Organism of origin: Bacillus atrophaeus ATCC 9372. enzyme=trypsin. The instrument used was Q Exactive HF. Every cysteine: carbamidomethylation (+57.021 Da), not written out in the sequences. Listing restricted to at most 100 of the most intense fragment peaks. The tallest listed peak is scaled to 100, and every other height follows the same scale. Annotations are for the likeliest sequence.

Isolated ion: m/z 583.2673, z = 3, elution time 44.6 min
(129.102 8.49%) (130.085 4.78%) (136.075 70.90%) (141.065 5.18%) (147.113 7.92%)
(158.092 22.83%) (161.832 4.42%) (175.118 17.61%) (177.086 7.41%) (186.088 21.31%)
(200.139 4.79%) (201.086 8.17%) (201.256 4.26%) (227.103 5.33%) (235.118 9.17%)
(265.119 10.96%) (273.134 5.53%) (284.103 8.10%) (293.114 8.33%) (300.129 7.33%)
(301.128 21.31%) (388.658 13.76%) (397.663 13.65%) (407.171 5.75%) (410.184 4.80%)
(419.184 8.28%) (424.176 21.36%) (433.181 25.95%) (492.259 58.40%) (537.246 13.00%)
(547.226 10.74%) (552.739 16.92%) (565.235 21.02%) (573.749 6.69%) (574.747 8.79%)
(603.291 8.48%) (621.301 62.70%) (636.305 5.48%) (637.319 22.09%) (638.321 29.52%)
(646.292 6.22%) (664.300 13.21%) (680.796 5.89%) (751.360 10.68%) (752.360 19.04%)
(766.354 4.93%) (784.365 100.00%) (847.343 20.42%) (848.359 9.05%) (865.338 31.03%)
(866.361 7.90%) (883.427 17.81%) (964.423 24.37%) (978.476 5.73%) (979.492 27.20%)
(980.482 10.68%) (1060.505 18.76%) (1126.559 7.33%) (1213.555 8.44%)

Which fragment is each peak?
  136.075 imm. Y
  158.092 y1-NH3
  175.118 y1
  235.118 int(HP)
  265.119 int(YE-CO)
  273.134 a2
  293.114 int(YE)
  301.128 b2
  388.658 b7-H2O 2+
  397.663 b7 2+
  424.176 b8-H2O 2+
  433.181 b8 2+
  492.259 y4
  565.235 int(PHGDSA)
  603.291 y5-H2O
  621.301 y5
  766.354 y6-H2O
  784.365 y6
  847.343 b8-H2O
  883.427 y7
  964.423 b9
  1213.555 y11

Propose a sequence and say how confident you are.
YHPHGDSAVYESMVR 99%

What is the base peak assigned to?
m/z 784.365, ion y6, the last 6 residues (YESMVR), charge 1+.

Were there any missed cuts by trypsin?
No.

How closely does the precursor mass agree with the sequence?
Calculated m/z 583.2667 implies an error of +1.0 ppm.